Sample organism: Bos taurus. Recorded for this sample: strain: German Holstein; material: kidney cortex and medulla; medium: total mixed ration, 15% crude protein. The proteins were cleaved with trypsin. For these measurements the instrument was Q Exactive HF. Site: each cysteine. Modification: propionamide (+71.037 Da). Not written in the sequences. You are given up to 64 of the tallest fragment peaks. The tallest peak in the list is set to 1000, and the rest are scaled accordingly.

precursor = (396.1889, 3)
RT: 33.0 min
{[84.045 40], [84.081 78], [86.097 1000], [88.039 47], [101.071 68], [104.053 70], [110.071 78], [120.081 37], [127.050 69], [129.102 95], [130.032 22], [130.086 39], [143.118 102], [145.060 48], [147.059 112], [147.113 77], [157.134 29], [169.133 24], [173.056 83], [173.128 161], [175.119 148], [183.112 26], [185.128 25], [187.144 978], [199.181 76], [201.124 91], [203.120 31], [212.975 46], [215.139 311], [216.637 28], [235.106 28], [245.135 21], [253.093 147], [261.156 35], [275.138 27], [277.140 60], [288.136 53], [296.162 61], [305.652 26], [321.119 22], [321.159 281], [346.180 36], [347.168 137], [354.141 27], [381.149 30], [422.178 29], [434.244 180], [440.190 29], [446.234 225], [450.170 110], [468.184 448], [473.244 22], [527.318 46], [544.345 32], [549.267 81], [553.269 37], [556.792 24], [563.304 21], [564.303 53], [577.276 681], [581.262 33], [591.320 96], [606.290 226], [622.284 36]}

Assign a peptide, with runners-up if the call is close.
DHTGGIGDICK
ID confidence: confident, 99%

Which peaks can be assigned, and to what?
84.081 imm K-NH3; 86.097 imm L/I; 88.039 a1; 110.071 imm H; 127.050 b2 2+; 129.102 y1-H2O; 130.086 y1-NH3; 147.113 y1; 253.093 b2; 275.138 y4 2+; 321.159 y2; 354.141 b3; 434.244 y3; 440.190 a5; 450.170 b5-H2O; 468.184 b5; 549.267 y4; 553.269 a6; 581.262 b6; 606.290 y5

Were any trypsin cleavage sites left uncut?
Missed cleavages: none.

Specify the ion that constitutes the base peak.
At m/z 86.097 the ion is imm L/I, which denotes the immonium ion of leucine or isoleucine.

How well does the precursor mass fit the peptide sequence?
The m/z calculates to 396.1889, so the error is 0.0 ppm.

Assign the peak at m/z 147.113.
What appears at m/z 147.113 is y1, namely the last residue (K), charge 1+.